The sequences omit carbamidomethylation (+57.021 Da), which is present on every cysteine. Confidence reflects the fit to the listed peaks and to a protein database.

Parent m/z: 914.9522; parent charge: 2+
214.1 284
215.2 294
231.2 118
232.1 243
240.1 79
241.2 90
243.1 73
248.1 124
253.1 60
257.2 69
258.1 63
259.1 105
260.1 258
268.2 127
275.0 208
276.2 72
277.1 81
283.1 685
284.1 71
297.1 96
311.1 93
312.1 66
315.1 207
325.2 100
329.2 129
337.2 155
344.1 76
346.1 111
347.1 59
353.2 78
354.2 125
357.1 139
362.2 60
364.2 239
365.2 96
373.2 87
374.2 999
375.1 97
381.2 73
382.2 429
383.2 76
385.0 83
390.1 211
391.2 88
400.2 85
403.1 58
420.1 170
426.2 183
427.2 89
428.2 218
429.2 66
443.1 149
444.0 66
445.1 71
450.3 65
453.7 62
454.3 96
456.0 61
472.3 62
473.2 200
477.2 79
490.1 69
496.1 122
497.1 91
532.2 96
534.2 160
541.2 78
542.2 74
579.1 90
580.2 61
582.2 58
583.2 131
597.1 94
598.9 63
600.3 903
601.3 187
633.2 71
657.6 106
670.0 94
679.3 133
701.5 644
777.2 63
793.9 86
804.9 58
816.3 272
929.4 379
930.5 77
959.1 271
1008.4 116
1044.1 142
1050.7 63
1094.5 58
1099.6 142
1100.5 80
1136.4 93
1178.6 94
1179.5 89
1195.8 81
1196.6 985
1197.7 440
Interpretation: VNCVCPGIIDTPLNEK (99%)
PTMs: only the fixed ones
Elemental formula: C77H129N21O26S2
Calculated monoisotopic mass: 1827.8859 Da
Precursor error: +2.2 ppm
Backbone bonds with an ion: 10 of 15
Measured neutral mass: 1827.890 Da
Stretches of unproven order: V1-N2, G7-I8, P12-L13, N14-K16
Peaks accounted for: 214.1: b2 | 259.1: y2-NH3 | 346.1: a3 | 357.1: b3-NH3 | 373.2: y3-NH3 | 374.2: b3 | 375.1: b3 isotope | 390.1: y3 | 445.1: a4 | 473.2: b4 | 582.2: y5-H2O | 598.9: y11++ | 600.3: y5 | 601.3: y5 isotope | 633.2: b5 | 701.5: y6 | 816.3: y7 | 929.4: y8 | 930.5: y8 isotope | 1099.6: y10 | 1100.5: y10 isotope | 1178.6: y11-H2O | 1196.6: y11 | 1197.7: y11 isotope

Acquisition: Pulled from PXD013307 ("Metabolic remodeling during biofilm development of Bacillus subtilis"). Taxonomy: Bacillus subtilis subsp. subtilis NCIB 3610 = ATCC 6051 = DSM 10. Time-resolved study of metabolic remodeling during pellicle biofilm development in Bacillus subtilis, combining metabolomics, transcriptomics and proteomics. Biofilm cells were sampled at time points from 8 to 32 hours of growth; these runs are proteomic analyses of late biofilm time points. Recorded for this sample: strain: NCIB 3610; material: pellicle biofilm cells; time: 28 h. Digested with trypsin. Fragmented using HCD. Expect fragment mass errors of up to 0.5 m/z.